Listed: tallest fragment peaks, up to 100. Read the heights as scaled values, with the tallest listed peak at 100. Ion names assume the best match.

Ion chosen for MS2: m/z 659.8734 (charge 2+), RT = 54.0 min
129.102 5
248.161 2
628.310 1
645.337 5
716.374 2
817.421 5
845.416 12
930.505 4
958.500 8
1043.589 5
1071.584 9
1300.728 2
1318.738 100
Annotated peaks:
248.161  y2
628.310  b5-NH3
645.337  b5
716.374  b6
817.421  a7
845.416  b7
930.505  a8
958.500  b8
1043.589  a9
1071.584  b9
1318.738  precursor
Peptide candidates:
1. RLYPDAEIIKT - 0.99
Modified residues: none
Elemental formula: C60H99N15O18
Error: +2.3 ppm
Intensity explained: 96%
Backbone bonds with an ion: 5 of 10
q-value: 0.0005
Source protein: Histone-lysine N-methyltransferase NSD3 (NSD3, Q9BZ95)
Residues whose order the peaks leave open: R1-D5, K10-T11

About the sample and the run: Organism of origin: Homo sapiens. Was there a digestion step? No, the peptides were measured without protease treatment. MS instrument: Orbitrap Fusion.